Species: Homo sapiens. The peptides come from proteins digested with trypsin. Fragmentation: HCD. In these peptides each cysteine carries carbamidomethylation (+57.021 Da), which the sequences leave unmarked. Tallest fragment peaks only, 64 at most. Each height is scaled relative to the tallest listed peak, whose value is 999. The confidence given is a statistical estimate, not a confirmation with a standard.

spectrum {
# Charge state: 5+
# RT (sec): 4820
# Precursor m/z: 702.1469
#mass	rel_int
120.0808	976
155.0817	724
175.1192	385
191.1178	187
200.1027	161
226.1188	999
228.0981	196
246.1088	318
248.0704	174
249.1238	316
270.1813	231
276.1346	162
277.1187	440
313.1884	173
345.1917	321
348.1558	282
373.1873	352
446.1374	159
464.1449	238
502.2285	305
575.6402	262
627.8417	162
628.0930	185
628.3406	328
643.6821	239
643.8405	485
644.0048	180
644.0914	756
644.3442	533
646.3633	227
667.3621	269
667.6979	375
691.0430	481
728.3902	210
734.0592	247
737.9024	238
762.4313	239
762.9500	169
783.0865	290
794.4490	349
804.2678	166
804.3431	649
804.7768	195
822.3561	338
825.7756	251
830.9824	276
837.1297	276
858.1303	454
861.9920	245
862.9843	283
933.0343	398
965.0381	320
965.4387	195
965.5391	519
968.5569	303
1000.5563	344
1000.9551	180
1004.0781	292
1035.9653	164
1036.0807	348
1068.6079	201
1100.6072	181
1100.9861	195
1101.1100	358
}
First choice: SGTICSSELPGAFEAAGFHLNEHLYNM[Oxidation]IIRR (prob. 60%)
Peak labels: immonium F at 120.0808, y1 at 175.1192, b3-18 at 228.0981, b3 at 246.1088, y13^3+ at 575.6402